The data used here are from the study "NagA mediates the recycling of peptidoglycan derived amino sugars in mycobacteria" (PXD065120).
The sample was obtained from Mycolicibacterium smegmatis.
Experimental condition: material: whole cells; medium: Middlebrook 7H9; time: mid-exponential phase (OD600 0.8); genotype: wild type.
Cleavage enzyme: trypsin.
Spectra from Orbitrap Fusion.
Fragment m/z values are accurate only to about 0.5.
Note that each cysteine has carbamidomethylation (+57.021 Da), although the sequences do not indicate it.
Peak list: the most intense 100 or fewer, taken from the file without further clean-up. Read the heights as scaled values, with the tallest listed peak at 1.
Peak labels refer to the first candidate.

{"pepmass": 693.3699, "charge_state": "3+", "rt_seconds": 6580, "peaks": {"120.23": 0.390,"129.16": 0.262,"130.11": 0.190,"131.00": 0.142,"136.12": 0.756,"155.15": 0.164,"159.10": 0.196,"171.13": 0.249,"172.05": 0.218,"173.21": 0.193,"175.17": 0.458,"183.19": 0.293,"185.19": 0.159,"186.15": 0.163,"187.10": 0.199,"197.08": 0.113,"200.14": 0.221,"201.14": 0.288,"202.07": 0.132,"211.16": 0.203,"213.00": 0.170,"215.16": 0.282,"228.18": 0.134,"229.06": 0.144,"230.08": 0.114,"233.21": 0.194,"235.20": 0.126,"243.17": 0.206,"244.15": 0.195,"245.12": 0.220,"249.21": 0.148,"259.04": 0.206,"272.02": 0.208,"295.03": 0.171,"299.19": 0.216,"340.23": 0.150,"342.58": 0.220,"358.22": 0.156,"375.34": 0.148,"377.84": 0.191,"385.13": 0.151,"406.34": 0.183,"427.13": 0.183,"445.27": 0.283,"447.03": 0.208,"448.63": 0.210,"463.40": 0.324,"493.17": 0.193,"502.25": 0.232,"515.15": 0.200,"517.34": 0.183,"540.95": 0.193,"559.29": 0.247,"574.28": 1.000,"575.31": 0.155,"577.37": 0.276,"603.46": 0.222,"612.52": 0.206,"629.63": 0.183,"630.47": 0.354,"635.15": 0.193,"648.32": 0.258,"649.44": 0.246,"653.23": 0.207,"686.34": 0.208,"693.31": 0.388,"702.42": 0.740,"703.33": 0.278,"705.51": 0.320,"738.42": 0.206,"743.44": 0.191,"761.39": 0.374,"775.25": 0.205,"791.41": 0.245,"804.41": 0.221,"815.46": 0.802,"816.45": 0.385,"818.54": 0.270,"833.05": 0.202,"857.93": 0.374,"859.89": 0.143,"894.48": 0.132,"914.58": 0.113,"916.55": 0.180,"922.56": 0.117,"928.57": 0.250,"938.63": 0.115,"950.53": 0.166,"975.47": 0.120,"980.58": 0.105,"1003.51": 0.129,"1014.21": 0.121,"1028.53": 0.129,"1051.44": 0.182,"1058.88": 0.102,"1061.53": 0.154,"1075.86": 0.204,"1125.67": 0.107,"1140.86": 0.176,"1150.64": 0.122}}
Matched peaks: 574.28 y5 | 815.46 y7 | 136.12 Y immonium | 702.42 y6 | 175.17 y1 | 816.45 y7 13C | 761.39 b7 | 445.27 b4-17 | 703.33 y6 13C | 577.37 b5 | 648.32 b6 | 928.57 y8 | 559.29 b5-18 | 502.25 b9^2+ | 200.14 b2 | 299.19 b3 | 517.34 y4 | 575.31 y5 13C | 1003.51 b9 | 1150.64 b10
Potential peptides:
1) QAVYDAIIEM[+15.9949]IIQGTLQR	0.99
Mods: oxidation on M10
Elemental formula: C91H152N24O29S
Precursor error: +0.0 ppm
Intensity explained: 32%
Backbone bonds with an ion: 12 of 17
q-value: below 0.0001
Neutral mass: 2077.088 Da